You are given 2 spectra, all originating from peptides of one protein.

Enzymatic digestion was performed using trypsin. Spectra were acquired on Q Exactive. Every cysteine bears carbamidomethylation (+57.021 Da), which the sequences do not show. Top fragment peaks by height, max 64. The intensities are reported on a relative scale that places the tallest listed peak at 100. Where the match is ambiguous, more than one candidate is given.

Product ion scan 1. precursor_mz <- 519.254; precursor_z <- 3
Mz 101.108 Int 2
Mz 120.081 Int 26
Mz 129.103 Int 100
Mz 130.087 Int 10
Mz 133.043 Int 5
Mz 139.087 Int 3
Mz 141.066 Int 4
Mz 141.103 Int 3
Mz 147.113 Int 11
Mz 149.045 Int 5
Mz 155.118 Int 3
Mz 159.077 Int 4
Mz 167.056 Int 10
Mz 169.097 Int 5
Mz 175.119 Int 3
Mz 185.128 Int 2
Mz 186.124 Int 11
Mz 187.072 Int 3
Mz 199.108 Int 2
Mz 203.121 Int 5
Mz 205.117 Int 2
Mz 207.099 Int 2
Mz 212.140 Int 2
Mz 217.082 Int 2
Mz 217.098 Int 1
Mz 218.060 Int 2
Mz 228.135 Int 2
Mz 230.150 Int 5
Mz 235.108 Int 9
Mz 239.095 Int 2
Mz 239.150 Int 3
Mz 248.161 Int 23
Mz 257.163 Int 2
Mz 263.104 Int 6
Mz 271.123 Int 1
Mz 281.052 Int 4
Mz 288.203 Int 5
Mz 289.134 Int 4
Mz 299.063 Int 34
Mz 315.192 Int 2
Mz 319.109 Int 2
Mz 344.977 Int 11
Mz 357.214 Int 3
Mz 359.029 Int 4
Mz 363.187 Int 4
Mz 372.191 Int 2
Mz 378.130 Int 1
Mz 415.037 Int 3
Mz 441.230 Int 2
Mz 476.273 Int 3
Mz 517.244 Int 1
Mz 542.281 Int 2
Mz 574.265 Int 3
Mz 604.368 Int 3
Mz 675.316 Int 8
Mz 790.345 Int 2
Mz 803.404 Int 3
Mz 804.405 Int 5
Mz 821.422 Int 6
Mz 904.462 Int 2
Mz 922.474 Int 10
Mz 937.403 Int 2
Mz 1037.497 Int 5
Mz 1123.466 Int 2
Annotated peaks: y1 (147.113), y2 (248.161), y3 (363.187), y4 (476.273), y5 (604.368), y7 (821.422), y8 (922.474), y9 (1037.497), b2 (186.124), b3 (257.163), b4 (372.191), y1-H2O (129.103), y1-NH3 (130.087), y2-H2O (230.150), y7-H2O (803.404), y8-H2O (904.462), b2-NH3 (169.097), b3-H2O (239.150), internal TGC (319.109), internal KLD (357.214), internal DFD (378.130), internal CKLD (517.244), imm K (101.108), imm F (120.081), imm C(cam) (133.043)
Candidate peptides:
  GKADFDTGCKLDTK: 0.99

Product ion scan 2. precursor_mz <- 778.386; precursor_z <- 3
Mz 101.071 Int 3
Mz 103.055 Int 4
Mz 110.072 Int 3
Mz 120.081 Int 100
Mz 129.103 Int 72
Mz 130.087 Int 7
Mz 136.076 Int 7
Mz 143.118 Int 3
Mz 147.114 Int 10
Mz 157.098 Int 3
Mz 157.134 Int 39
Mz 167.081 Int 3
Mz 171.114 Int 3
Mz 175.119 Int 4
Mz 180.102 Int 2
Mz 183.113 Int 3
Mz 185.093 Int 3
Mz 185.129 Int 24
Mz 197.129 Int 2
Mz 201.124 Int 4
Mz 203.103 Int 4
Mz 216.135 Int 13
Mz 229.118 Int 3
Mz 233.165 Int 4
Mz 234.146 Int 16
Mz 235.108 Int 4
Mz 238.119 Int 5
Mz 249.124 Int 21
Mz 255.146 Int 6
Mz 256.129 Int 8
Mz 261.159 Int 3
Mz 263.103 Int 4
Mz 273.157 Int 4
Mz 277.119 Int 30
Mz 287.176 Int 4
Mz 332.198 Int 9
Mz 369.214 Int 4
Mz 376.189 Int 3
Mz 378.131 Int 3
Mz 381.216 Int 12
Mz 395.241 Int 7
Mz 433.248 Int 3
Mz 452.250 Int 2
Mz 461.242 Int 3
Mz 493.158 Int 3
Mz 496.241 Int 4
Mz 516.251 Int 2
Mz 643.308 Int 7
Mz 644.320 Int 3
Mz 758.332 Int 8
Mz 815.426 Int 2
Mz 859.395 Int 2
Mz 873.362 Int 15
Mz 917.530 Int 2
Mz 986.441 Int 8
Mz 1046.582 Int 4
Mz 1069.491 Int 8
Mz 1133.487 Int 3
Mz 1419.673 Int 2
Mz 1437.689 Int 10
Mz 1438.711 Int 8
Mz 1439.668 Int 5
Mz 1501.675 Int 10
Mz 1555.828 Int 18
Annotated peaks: y1 (147.114), y2 (234.146), y3 (381.216), y4 (496.241), y5 (643.308), y6 (758.332), y7 (873.362), y8 (986.441), y9 (1133.487), y13 (1501.675), b2 (185.129), b3 (332.198), b4 (461.242), y1-H2O (129.103), y1-NH3 (130.087), y2-H2O (216.135), y9-CH4SO (1069.491), y13-CH4SO (1437.689), b8-NH3 (815.426), a2 (157.134), a4 (433.248), internal VG (157.098), internal PS-H2O (167.081), internal PS (185.093), internal EV-CO (201.124), internal EV (229.118), internal LF-CO (233.165), internal FS (235.108), internal PSA-H2O (238.119), internal FE-CO (249.124), internal GSK-H2O (255.146), internal PSA (256.129), internal LF (261.159), internal DF (263.103), internal GSK (273.157), internal FE (277.119), internal PSAL (369.214), internal FEV (376.189), internal DDF (378.131), internal DDFD (493.158), internal PSALM(+15.99) (516.251), imm F (120.081)
Candidate peptides:
  ALFEVGSKPSALM(+15.99)IDDFDFSK: 0.99

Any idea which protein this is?
KaiC-like domain-containing protein (HMPREF9195_00760, A0AA87NS20, Treponema medium).

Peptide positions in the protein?
ALFEVGSKPSALMIDDFDFSK (121-141), GKADFDTGCKLDTK (207-220).

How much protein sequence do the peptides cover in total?
Sequence coverage: 35/227 residues, 15%.